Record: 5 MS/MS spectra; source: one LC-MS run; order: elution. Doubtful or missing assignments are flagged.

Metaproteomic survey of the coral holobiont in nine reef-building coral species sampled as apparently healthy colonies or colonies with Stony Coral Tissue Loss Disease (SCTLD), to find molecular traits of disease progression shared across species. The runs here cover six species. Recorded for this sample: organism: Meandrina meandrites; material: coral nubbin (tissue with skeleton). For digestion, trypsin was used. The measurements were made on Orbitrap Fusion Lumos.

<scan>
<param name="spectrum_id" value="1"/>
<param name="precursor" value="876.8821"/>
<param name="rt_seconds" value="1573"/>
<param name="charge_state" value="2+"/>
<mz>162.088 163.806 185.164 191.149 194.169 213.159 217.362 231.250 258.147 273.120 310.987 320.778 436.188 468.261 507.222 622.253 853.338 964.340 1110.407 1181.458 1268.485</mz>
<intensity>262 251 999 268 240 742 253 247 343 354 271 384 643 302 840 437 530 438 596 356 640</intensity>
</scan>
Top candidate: unknown

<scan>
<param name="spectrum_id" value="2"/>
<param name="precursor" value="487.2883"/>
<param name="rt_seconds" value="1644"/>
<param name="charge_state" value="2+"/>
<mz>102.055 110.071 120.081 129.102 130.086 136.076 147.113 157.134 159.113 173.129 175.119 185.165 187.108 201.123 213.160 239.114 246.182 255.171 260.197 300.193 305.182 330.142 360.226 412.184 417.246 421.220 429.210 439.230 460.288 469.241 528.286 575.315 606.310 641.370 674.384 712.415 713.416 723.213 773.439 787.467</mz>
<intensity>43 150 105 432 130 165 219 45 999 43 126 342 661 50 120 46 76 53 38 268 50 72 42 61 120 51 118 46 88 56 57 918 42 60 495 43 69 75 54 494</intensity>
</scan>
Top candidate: SVLVSAGNVK
Estimated probability: 0.98
Monoisotopic mass: 972.5604 Da
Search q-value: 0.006
Peak assignments: {"a2+": 159.113, "y6+": 575.315, "b2+": 187.108, "y7+": 674.384, "y8+": 787.467, "y1-H2O+": 129.102, "VL-CO internal": 185.165, "b3+": 300.193, "y1+": 147.113, "y1-NH3+": 130.086, "VL internal": 213.160, "y4+": 417.246, "y2+": 246.182, "SAGN internal": 330.142, "y3+": 360.226}

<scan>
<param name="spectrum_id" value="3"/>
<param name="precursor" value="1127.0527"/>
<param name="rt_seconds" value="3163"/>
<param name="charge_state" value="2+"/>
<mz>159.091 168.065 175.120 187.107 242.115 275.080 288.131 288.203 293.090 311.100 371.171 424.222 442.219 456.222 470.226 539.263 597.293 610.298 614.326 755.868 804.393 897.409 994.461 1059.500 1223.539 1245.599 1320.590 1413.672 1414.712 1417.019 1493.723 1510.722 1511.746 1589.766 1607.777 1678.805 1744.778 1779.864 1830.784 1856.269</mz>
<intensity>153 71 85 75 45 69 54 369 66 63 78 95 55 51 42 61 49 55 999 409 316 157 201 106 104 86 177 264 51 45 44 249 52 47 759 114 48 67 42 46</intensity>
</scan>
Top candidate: no peptide assigned

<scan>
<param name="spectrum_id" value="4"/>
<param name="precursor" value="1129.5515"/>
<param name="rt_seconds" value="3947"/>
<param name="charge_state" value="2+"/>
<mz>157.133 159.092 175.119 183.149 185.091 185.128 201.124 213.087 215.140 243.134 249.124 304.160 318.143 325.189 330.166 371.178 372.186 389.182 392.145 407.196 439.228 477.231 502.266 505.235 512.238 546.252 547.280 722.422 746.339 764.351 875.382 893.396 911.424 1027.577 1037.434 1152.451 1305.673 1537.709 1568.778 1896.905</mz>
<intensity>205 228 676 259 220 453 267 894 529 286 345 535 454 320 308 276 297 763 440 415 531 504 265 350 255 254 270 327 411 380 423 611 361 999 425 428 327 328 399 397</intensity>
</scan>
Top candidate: unassigned

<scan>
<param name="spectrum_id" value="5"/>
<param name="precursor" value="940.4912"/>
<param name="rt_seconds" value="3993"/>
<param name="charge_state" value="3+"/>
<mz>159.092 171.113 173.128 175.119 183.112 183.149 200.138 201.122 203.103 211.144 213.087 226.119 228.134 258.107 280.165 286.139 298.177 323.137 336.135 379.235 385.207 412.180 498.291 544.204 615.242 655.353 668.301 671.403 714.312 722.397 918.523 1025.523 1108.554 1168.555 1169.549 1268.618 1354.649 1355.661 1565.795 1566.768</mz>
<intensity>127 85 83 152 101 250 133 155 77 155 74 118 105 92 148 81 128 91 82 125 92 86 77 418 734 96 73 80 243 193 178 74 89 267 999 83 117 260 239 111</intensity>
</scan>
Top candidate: not identified